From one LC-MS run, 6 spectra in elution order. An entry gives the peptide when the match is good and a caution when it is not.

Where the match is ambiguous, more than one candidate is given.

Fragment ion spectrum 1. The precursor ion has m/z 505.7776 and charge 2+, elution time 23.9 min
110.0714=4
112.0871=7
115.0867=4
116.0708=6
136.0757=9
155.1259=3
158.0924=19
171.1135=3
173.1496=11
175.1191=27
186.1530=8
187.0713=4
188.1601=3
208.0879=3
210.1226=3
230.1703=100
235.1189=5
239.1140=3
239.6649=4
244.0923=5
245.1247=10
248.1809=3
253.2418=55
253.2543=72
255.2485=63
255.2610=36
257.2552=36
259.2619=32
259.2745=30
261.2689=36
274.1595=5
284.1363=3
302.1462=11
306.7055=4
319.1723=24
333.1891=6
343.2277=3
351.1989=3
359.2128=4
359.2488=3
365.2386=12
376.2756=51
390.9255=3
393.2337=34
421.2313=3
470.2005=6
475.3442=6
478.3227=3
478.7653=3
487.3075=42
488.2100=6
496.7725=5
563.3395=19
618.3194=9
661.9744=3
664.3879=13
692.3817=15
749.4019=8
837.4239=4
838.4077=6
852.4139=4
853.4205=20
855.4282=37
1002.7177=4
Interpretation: [+229.1629]-YIGEGSR
Probability: 0.50
Measured neutral mass: 1009.541 Da
Assignments:
imm R-NH3	112.0871
imm Y	136.0757
y1-NH3	158.0924
y1	175.1191
intact tag	230.1703
internal GEG	244.0923
y2-NH3	245.1247
y3-NH3	302.1462
y3	319.1723
a1	365.2386
b1	393.2337
a2	478.3227
y5-NH3	488.2100
p-H2O++	496.7725
b3	563.3395
y6	618.3194
a4	664.3879
b4	692.3817
b5	749.4019

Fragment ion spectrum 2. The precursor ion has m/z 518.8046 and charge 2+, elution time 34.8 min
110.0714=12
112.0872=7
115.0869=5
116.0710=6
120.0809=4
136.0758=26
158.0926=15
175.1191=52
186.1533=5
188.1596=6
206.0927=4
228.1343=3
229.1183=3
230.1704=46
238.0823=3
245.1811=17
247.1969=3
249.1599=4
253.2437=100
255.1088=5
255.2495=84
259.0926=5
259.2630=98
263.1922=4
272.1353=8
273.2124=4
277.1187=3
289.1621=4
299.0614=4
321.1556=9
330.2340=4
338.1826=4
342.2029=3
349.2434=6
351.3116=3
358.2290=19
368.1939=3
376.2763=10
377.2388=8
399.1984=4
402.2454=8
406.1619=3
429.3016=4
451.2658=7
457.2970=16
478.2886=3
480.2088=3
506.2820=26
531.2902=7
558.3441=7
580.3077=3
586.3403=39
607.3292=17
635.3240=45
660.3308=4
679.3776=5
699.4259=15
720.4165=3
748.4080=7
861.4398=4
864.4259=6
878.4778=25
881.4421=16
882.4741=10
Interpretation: none found
Measured neutral mass: 1035.595 Da

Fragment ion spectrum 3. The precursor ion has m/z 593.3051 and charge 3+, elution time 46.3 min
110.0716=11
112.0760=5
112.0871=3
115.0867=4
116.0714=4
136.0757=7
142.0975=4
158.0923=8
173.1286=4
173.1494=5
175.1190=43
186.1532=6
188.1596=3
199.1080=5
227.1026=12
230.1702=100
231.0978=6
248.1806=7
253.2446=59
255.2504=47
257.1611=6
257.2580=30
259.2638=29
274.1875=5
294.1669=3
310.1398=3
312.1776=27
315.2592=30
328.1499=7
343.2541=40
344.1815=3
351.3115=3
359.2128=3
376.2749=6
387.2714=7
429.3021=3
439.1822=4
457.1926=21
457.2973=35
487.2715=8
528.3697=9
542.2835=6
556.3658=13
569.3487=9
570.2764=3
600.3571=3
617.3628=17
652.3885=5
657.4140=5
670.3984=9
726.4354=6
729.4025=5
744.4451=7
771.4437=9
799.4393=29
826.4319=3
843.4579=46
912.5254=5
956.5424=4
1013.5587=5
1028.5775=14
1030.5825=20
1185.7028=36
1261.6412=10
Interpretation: [+229.1629]-LNVTSIDTYDDHR
Probability: 0.75
Measured neutral mass: 1776.893 Da
Assignments:
imm H	110.0716
imm R-NH3	112.0871
imm Y	136.0757
y1-NH3	158.0923
y1	175.1190
intact tag	230.1702
y2-H2O	294.1669
y2	312.1776
a1	315.2592
b1	343.2541
a2	429.3021
b2	457.2973
a3	528.3697
b3	556.3658
b4	657.4140
b5-H2O	726.4354
b5	744.4451
Looks chimeric with: [+229.1629]-LPETEIVR/2 at m/z 593.36, with y2 274.1875, y3 387.2714, b3 569.3487, y5 617.3628, b4 670.3984, b5 799.4393, y7 843.4579, b6 912.5254

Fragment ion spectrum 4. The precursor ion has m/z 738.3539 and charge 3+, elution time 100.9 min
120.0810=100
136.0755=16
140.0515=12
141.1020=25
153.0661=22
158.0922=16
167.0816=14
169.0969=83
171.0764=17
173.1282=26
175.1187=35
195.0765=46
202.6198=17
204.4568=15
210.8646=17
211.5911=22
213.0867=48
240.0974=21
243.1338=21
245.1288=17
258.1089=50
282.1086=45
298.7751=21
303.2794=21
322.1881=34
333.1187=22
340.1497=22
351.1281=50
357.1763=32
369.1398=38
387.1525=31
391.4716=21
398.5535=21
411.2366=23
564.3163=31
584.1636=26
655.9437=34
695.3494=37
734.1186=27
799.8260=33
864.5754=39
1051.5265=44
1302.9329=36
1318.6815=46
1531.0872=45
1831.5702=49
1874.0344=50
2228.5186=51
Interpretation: [+42.0106]-STSSIDDFPAVQEVMLEFR
Probability: 0.90
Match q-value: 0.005
Measured neutral mass: 2212.040 Da
Assignments:
imm F	120.0810
y1-NH3	158.0922
y1	175.1187
b2-H2O	213.0867
y2	322.1881
internal VQE	357.1763
b4-H2O	387.1525
y4	564.3163
y5	695.3494
y8	1051.5265
y11	1318.6815

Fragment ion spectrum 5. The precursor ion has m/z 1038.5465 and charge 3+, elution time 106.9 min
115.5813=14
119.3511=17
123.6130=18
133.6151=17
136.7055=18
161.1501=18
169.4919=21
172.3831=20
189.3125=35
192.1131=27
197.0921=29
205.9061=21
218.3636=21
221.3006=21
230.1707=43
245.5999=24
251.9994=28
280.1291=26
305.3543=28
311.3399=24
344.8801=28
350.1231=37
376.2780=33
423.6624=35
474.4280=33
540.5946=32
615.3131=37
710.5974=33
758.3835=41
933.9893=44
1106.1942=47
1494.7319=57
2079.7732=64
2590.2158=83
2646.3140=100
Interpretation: no reliable match
Measured neutral mass: 3112.618 Da

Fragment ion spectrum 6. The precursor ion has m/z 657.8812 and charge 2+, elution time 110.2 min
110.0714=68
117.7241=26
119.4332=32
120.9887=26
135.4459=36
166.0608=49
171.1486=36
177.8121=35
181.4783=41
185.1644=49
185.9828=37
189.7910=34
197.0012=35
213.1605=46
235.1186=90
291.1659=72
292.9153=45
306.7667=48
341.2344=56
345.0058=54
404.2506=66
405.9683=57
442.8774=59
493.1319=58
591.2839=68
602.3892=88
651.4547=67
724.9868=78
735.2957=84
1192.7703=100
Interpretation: not identified
Measured neutral mass: 1313.748 Da

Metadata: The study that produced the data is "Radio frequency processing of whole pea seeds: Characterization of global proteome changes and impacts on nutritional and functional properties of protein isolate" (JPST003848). Taxonomy: Lathyrus oleraceus subsp. oleraceus. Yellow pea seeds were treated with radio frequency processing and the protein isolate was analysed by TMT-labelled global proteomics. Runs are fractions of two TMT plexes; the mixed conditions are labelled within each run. Experimental condition: material: seed protein isolate. Protease: trypsin. These spectra were measured on Q Exactive.